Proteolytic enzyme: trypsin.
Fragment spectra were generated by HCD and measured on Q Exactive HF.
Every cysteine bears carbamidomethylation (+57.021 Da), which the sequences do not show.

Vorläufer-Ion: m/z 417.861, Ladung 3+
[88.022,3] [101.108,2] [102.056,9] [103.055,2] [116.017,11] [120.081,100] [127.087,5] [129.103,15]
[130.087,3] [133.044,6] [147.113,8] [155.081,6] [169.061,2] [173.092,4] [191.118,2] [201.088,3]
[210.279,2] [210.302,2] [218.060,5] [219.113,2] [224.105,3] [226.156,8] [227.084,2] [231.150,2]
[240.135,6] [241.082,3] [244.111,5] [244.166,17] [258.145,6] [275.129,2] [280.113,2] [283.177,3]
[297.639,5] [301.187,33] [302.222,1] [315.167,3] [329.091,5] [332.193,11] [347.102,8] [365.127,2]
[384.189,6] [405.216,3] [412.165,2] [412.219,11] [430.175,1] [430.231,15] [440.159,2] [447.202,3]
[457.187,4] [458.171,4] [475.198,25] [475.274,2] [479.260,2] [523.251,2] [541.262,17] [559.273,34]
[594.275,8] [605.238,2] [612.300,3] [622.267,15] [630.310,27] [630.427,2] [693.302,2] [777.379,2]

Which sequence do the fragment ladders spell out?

Taking the precursor at m/z 417.861 with its charge of 3+, we get a neutral mass of 1250.561 Da.

y-ion ladder, read starting at the C-terminus, from H2O plus a proton (19.018):
y1 147.113: +128.095 = K
y2 244.166: +97.053 = P
y3 301.187: +57.021 = G
y4 430.231: +129.044 = E
y5 559.273: +129.042 = E
y6 630.310: +71.037 = A
y7 777.379: +147.069 = F
Spacing between the final y ion and MH+: 474.19 = a gap that this step does not resolve

b fragments, read from the N-terminus, starting with one proton (1.007):
b2 258.145: +257.138 = possibly E + K, or R + T (order not shown)
b3 315.167: +57.022 = G
b4 475.198: +160.031 = C(+57.02)
b5 622.267: +147.069 = F
b6 693.302: +71.035 = A

Sequence with mass gaps: <gap 257.138>GCFAEEGPK.

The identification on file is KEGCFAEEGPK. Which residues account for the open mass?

- KE: calculated 257.138, observed 257.138
Calculated mass 1250.560 Da; observed 1250.561 Da.

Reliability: 99%
Peak annotations: y1 147.113, y2 244.166, y3 301.187, y4 430.231, y5 559.273, y6 630.310, y7 777.379, b2 258.145, b3 315.167, b4 475.198, b5 622.267, b6 693.302, y1-H2O 129.103, y1-NH3 130.087, y2-H2O 226.156, y3-H2O 283.177, y4-H2O 412.219, y5-H2O 541.262, y6-H2O 612.300, b2-H2O 240.135, b4-H2O 457.187, b4-NH3 458.171, b5-NH3 605.238, a1 101.108, a4 447.202, a5 594.275, internal GP-CO 127.087, internal GP 155.081, internal AE-CO 173.092, internal FA-CO 191.118, internal AE 201.088, internal GC 218.060, internal FA 219.113, internal EGC-H2O 329.091, internal EGC 347.102, internal GCF 365.127, immonium E 102.056, immonium F 120.081, immonium C(cam) 133.044